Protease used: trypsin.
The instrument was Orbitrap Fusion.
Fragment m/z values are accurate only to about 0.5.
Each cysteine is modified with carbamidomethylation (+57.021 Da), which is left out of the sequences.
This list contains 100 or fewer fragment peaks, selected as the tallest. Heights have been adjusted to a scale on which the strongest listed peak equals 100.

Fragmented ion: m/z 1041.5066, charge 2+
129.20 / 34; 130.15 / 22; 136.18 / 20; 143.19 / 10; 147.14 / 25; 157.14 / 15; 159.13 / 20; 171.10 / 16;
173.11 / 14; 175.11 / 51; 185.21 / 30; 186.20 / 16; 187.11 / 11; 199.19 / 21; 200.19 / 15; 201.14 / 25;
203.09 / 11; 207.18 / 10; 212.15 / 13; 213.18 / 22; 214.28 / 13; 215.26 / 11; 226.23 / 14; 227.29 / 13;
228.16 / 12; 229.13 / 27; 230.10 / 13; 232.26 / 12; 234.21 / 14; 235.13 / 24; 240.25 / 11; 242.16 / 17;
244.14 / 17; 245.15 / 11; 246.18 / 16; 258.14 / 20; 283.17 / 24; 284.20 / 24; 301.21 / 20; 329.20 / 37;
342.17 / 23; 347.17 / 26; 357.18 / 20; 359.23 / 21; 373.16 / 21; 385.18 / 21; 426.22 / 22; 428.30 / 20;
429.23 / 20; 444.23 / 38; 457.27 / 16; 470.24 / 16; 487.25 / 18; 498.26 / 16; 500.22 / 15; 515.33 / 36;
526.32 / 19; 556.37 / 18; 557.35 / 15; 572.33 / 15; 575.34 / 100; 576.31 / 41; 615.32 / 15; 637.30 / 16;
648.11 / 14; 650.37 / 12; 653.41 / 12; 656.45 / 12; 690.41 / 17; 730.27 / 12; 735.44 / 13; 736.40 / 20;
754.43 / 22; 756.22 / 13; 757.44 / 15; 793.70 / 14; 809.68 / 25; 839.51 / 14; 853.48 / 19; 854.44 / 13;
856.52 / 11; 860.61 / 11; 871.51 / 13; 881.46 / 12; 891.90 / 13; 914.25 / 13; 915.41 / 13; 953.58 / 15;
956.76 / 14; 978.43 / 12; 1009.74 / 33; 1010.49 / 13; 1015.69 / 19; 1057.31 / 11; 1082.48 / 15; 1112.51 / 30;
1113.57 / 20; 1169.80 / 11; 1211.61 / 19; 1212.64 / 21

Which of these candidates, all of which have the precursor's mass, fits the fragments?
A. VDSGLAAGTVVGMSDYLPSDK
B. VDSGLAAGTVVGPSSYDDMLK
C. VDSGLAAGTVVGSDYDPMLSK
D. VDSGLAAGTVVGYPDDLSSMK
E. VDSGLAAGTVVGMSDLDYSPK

Answer: C

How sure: 99%
Fragment matches: 129.20 is y1-H2O; 136.18 is imm(Y); 147.14 is y1; 234.21 is y2; 329.20 is y3-H2O; 347.17 is y3; 359.23 is b4; 444.23 is a5; 515.33 is a6; 575.34 is y5; 576.31 is y5 13C; 653.41 is b8-H2O; 690.41 is y6; 754.43 is b9-H2O; 853.48 is y7 or b10-H2O; 871.51 is b10; 1112.51 is y10; 1113.57 is y10 13C; 1211.61 is y11 or b14-H2O